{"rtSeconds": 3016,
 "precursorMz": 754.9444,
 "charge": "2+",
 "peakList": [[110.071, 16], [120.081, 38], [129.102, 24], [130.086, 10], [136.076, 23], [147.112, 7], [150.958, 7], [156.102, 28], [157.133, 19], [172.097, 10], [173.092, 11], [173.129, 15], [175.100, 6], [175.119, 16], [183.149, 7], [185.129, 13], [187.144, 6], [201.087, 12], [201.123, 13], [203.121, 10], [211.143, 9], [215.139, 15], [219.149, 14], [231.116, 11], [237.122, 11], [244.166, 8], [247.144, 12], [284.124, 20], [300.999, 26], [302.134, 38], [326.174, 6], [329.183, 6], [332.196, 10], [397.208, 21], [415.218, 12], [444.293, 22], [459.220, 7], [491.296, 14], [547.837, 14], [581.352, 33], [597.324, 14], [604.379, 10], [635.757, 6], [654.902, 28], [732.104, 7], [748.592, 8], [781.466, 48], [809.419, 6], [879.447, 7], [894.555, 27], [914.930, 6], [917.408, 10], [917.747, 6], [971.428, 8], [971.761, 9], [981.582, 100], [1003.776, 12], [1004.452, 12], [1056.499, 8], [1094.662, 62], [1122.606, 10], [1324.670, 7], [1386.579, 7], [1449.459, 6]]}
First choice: AETLLSIK(+72.02)HGLVR
Confidence in the match: high, 90%
Elemental formula: C67H117N19O20
Theoretical neutral mass: 1507.8722 Da
Share of listed intensity explained: 56%
Backbone bonds with an ion: 10 of 12
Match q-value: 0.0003
Assigned peaks: 175.119 -> y1, 444.293 -> y4, 581.352 -> y5, 781.466 -> y6, 894.555 -> y7, 981.582 -> y8, 491.296 -> y8^2, 1094.662 -> y9, 547.837 -> y9^2, 604.379 -> y10^2, 654.902 -> y11^2, 201.087 -> b2, 302.134 -> b3, 415.218 -> b4, 1122.606 -> b10, 284.124 -> b3-H2O, 397.208 -> b4-H2O, 597.324 -> b6-H2O, 173.092 -> a2, 173.129 -> internal LS-CO, 187.144 -> internal TL-CO, 201.123 -> internal LS, 215.139 -> internal TL, 110.071 -> imm. H

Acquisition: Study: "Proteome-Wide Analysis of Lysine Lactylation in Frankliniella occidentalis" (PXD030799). This sample is of Frankliniella sp. BIOUG14947-G11 origin. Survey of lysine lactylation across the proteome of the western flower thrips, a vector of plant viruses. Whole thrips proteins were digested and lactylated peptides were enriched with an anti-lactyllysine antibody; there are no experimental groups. Whole thrips ground in liquid nitrogen, urea lysis, TCA precipitation, trypsin digestion, anti-L-lactyllysine antibody immunoaffinity enrichment; nanoLC reversed-phase C18, 60 min gradient, Orbitrap data-dependent MS/MS (HCD). Experimental condition: material: whole insect; extract: anti-lactyllysine immunoaffinity enrichment. The proteins were cleaved with trypsin. Instrument used: Q Exactive HF. Fragmentation used: HCD.